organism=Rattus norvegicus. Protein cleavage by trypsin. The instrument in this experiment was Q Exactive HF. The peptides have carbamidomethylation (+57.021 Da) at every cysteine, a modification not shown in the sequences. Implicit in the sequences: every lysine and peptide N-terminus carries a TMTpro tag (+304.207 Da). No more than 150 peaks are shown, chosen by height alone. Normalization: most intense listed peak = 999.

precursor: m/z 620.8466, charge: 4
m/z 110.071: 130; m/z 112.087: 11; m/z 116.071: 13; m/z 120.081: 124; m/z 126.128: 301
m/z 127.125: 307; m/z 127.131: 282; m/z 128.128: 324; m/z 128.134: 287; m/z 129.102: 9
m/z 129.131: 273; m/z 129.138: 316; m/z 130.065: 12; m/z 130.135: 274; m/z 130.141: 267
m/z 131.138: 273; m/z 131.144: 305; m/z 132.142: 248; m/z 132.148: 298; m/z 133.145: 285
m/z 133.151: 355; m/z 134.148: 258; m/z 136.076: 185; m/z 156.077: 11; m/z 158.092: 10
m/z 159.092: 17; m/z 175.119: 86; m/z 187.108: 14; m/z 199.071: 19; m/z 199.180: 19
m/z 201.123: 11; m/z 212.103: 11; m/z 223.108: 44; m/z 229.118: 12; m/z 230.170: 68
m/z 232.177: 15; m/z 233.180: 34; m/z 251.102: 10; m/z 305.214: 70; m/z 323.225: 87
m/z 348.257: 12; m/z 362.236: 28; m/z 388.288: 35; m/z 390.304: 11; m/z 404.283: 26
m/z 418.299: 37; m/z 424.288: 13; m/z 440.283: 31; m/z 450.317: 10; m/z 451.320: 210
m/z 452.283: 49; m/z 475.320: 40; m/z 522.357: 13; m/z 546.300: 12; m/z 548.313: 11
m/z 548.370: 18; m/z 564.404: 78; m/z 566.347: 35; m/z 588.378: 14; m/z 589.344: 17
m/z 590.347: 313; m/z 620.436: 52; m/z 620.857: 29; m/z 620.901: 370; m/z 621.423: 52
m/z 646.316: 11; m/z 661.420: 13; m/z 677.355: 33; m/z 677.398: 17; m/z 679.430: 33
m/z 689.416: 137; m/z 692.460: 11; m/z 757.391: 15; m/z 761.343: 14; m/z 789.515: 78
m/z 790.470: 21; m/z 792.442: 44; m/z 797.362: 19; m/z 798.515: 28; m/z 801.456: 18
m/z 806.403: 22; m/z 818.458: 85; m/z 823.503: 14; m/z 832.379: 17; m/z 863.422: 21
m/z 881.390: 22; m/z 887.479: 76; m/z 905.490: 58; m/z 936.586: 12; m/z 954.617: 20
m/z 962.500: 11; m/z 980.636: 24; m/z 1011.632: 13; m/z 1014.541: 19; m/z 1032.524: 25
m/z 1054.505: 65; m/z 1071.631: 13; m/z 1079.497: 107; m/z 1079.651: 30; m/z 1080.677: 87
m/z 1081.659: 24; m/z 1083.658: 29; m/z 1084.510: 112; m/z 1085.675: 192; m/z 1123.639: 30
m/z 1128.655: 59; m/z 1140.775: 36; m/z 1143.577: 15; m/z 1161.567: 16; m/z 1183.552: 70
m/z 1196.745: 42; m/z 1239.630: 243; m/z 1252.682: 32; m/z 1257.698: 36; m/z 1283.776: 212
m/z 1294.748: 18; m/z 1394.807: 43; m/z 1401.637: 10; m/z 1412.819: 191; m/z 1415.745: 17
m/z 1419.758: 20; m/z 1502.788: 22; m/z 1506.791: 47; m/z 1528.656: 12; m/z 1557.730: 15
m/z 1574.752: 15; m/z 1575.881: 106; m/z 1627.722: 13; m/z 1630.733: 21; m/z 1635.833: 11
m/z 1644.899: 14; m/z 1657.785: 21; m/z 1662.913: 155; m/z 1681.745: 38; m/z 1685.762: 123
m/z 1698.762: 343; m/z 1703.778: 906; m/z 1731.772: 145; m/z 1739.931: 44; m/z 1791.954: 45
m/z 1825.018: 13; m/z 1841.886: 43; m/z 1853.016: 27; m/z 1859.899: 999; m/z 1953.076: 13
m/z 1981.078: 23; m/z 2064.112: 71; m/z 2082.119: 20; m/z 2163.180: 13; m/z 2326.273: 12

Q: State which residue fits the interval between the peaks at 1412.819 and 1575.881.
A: The gap amounts to 163.062; the matching residue is tyrosine (Y) at residue mass 163.063.

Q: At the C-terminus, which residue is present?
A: Residue: lysine (K).

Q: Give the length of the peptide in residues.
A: Its length is 16 residues.

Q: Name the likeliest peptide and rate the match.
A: GLDVESYESLERPLHK
Match confidence: 0.99

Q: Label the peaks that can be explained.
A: H immonium (110.071); R-NH3 immonium (112.087); reporter ion (126.128); reporter ion (127.125); reporter ion (127.131); reporter ion (128.128); reporter ion (128.134); reporter ion (129.131); reporter ion (129.138); reporter ion (130.135); reporter ion (130.141); reporter ion (131.138); reporter ion (131.144); reporter ion (132.142); reporter ion (132.148); reporter ion (133.145); reporter ion (133.151); reporter ion (134.148); Y immonium (136.076); cleaved tag (305.214); b1 (362.236); y1 (451.320); b2 (475.320); y2 (588.378); b3 (590.347); a4 (661.420); b15+++ (677.355); b4 (689.416); y4 (798.515); b5 (818.458); b6-H2O (887.479); b6 (905.490); y5 (954.617); y6 (1083.658); y7 (1196.745); y8 (1283.776); y9-H2O (1394.807); y9 (1412.819); y10 (1575.881); y11-H2O (1644.899); y11 (1662.913); y12 (1791.954)

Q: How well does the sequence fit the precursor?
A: The error is +0.2 ppm, given a calculated m/z of 620.8465.